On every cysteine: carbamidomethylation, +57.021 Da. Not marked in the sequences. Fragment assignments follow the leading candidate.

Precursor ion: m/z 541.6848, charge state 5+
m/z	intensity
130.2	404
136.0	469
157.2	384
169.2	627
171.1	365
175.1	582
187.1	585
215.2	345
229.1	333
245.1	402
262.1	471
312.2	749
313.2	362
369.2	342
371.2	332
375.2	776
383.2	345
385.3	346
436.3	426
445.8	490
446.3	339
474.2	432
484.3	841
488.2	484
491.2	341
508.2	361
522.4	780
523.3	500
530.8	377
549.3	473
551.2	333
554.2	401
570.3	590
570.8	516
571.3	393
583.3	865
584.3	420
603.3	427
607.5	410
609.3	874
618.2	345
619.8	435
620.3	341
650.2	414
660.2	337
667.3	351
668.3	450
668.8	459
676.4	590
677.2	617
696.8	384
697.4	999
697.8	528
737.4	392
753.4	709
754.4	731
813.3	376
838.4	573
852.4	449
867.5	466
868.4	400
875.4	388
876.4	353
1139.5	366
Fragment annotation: 175.1 is y1; 312.2 is y2; 522.4 is y4; 609.3 is y5; 737.4 is y6; 852.4 is y7; 1139.5 is y10; 668.3 is y12++; 697.4 is y13++; 753.4 is y14++; 875.4 is y16++; 375.2 is b3; 474.2 is b4
Interpretation: IFNVVGEPVDELGPVGTEDKSPIHR (prob. 0.99)
PTMs: none
Monoisotopic mass: 2703.3868 Da
Error: +0.3 ppm
Intensity explained: 26%
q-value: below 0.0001
Protein match: ATP synthase subunit beta (atpD, Q10Z38)
Protein positions: 100-124
Observed mass: 2703.388 Da
Stretches of unproven order: I1-N3, V5-V9, D10-E11, P14-V15, G16-E18, P22-I23

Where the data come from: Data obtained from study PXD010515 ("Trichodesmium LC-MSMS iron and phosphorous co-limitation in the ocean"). Species sampled: Trichodesmium erythraeum IMS101. Conditions of this sample: strain: IMS101. Proteolysis: trypsin. Mass spectrometer used: Orbitrap Fusion. Fragments were measured at unit resolution, so match them within 0.5 m/z.